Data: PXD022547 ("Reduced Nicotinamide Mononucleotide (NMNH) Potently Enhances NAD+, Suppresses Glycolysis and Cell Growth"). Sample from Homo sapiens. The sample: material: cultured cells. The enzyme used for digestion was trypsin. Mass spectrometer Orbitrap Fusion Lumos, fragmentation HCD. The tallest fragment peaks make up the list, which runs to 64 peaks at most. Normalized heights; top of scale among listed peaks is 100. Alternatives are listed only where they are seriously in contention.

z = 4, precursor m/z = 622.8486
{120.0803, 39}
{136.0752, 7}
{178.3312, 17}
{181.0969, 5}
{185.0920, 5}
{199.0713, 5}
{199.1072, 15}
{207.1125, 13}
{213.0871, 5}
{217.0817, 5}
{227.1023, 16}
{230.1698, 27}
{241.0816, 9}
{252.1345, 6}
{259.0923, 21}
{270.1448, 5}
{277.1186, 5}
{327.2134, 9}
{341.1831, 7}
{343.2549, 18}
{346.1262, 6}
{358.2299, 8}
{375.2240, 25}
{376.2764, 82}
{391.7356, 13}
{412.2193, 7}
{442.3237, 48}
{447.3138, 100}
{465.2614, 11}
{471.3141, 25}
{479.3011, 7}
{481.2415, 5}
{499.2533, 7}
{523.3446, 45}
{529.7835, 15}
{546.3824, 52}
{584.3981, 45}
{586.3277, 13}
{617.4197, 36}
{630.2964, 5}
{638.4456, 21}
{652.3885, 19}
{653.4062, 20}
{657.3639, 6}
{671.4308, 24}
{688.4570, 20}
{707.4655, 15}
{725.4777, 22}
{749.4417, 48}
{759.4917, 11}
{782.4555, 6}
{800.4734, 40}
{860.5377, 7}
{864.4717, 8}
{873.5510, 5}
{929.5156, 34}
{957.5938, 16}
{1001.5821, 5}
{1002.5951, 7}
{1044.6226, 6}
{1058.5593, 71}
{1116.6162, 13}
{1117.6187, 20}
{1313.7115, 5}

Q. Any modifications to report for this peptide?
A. Yes. Modification entry: a TMT 6/10/11-plex tag on the N-terminus and a TMT 6/10/11-plex tag on K21.

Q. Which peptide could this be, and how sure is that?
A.
* (tmt)-GAILSEEELAAMSPTAAAVAK(tmt) (99%)

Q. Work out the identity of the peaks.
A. int(PT-H2O) = 181.0969, int(SP) = 185.0920, int(SE-H2O) = 199.0713, int(PT) = 199.1072, int(SE) = 217.0817, whole tag = 230.1698, int(EE-H2O) = 241.0816, int(PTA-H2O) = 252.1345, int(EE) = 259.0923, int(PTA) = 270.1448, int(PTAA) = 341.1831, int(SEE) = 346.1262, b2 = 358.2299, y1 = 376.2764, int(PTAAA) = 412.2193, y2 = 447.3138, b3 = 471.3141, y8++ = 479.3011, y3 = 546.3824, b4 = 584.3981, y4 = 617.4197, b5 = 671.4308, y5 = 688.4570, y6 = 759.4917, b6-H2O = 782.4555, b6 = 800.4734, y7 = 860.5377, b7 = 929.5156, y8 = 957.5938, y9 = 1044.6226, b8 = 1058.5593, b11 = 1313.7115

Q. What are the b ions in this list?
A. b2, b3, b4, b5, b6, b7, b8 and b11.

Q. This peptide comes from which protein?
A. Nucleoprotein TPR (TPR, P12270), residues 367 to 387.

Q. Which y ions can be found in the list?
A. y1, y2, y3, y4, y5, y6, y7, y8 and y9.